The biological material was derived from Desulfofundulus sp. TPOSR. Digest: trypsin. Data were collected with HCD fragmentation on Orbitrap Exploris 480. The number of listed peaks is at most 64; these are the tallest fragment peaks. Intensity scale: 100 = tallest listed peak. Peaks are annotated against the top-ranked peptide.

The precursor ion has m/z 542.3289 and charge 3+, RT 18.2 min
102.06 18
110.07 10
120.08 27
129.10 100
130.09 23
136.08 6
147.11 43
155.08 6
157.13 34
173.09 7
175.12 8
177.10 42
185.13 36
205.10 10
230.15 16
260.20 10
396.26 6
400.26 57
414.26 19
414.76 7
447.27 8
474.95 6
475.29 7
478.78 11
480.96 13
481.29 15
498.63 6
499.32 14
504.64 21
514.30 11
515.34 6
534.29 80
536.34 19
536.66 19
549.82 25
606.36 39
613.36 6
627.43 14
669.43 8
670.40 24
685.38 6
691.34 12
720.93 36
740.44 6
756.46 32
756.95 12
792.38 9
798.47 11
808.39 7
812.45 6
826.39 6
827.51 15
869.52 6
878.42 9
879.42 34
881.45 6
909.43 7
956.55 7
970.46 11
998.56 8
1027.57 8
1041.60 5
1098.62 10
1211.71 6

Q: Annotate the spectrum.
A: 147.11 y(1) | 400.26 y(4) | 499.32 y(5) | 627.43 y(6) | 756.46 y(7) | 827.51 y(8) | 414.26 y(8)^2 | 956.55 y(9) | 478.78 y(9)^2 | 1027.57 y(10) | 514.30 y(10)^2 | 1098.62 y(11) | 549.82 y(11)^2 | 1211.71 y(12) | 606.36 y(12)^2 | 670.40 y(13)^2 | 447.27 y(13)^3 | 720.93 y(14)^2 | 480.96 y(14)^3 | 185.13 b(2) | 669.43 b(7) | 798.47 b(8) | 869.52 b(9) | 998.56 b(10) | 613.36 b(12)^2 | 129.10 y(1)-18 | 130.09 y(1)-17 | 396.26 b(4)-18 | 157.13 a(2) | 536.66 p-17^3 | 155.08 internal-PG | 173.09 internal-AT | 230.15 internal-TK | 102.06 immonium E | 481.29 y(14)^3+i

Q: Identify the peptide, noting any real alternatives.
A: LATKLAAEAEKVPGVK
ID confidence: very high, 99%